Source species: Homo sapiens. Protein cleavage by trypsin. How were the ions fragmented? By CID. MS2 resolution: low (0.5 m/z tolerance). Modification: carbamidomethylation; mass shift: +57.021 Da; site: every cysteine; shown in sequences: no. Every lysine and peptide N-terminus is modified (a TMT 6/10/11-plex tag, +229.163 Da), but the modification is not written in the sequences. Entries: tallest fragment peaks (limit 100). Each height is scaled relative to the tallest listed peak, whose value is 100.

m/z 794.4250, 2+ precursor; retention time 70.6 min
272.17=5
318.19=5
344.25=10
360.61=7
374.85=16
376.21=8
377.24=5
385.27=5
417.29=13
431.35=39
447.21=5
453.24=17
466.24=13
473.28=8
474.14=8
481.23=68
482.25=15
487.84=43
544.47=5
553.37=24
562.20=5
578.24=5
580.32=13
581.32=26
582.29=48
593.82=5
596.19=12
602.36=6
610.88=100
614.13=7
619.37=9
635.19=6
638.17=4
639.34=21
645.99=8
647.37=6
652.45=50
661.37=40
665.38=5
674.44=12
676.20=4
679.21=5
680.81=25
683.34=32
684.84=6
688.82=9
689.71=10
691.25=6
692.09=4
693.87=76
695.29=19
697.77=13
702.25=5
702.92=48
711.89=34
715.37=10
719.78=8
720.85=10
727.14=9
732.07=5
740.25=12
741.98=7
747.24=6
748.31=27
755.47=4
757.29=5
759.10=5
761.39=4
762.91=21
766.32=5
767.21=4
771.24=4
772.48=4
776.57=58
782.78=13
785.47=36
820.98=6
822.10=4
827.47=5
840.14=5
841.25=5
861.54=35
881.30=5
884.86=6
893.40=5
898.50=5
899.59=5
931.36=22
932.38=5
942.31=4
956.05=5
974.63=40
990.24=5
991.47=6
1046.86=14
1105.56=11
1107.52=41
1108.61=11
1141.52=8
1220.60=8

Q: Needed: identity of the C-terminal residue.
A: The residue is phenylalanine (F).

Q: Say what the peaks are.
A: 614.13 [y_5], 727.14 [y_6 +L], 1107.52 [y_10], 344.25 [b_1 +N], 481.23 [b_2 +H], 578.24 [b_3 +P], 635.19 [b_4 +G], 748.31 [b_5 +L], 861.54 [b_6 +L], 431.35 [b_6²⁺], 974.63 [b_7 +L], 487.84 [b_7²⁺], 1105.56 [b_8 +M], 553.37 [b_8²⁺], 1220.60 [b_9 +D], 610.88 [b_9²⁺], 661.37 [b_10²⁺ +T], 711.89 [b_11²⁺ +T], 596.19 [y_5-H2O], 453.24 [a_2], 785.47 [p-H2O²⁺], 482.25 [b_2 iso1], 1108.61 [y_10 iso1]

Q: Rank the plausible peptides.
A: NHPGLLLMDTTF, probability 0.99

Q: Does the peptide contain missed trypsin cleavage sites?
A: None were missed.

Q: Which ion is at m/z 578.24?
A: m/z 578.24 is assigned as b_3, that is, the first 3 residues (NHP), charge 1+.

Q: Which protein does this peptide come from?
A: Pyruvate carboxylase, mitochondrial (PC, P11498), residues 559 to 570.

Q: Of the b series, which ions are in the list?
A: b1, b2, b3, b4, b5, b6, b7, b8, b9, b10 and b11.